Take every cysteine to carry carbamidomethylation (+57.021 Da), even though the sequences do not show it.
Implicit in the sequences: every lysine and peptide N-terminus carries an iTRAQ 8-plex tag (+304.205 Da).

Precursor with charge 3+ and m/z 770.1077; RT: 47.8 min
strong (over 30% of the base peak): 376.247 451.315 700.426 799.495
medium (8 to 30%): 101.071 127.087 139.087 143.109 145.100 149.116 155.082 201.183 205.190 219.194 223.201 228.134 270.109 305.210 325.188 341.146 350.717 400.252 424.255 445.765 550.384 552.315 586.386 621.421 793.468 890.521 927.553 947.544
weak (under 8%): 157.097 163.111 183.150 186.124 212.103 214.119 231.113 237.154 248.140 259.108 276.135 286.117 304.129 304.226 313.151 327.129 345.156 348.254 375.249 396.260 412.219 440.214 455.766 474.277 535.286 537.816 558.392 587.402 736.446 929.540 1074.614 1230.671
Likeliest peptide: APLNVQFSSLGPGDAVK
Probability: 99%
Modified residues: only the fixed ones
Chemical formula: C90[13C]14H170N26[15N]2O30
Theoretical neutral mass: 2307.3048 Da
Precursor error: -1.5 ppm
Cleavages seen: 13 of 16
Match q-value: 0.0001
Measured neutral mass: 2307.301 Da
Identified fragments: 101.071 -> Imm-Q; 127.087 -> GP-CO internal; 155.082 -> GP internal; 186.124 -> NV-CO internal; 212.103 -> GPG internal; 214.119 -> NV internal; 228.134 -> LN internal; 248.140 -> QF-CO internal; 270.109 -> PGD internal; 276.135 -> QF internal; 305.210 -> intact tag; 325.188 -> PLN internal; 327.129 -> GPGD internal; 341.146 -> PGDA internal; 348.254 -> a1; 376.247 -> b1; 424.255 -> PLNV internal; 440.214 -> PGDAV internal; 445.765 -> y6++; 451.315 -> y1; 474.277 -> y7++; 550.384 -> y2; 552.315 -> PLNVQ internal; 558.392 -> a3; 586.386 -> b3; 621.421 -> y3; 700.426 -> b4; 736.446 -> y4; 793.468 -> y5; 799.495 -> b5; 890.521 -> y6; 927.553 -> b6; 929.540 -> y7-H2O; 947.544 -> y7; 1074.614 -> b7; 1230.671 -> b9-H2O

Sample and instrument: This one is from Capra hircus. The sample: strain: Anhui white goat; material: ovary; itraq mix: prepubertal and pubertal ovaries. Digestion enzyme: trypsin. The mass spectrometer was Q Exactive HF.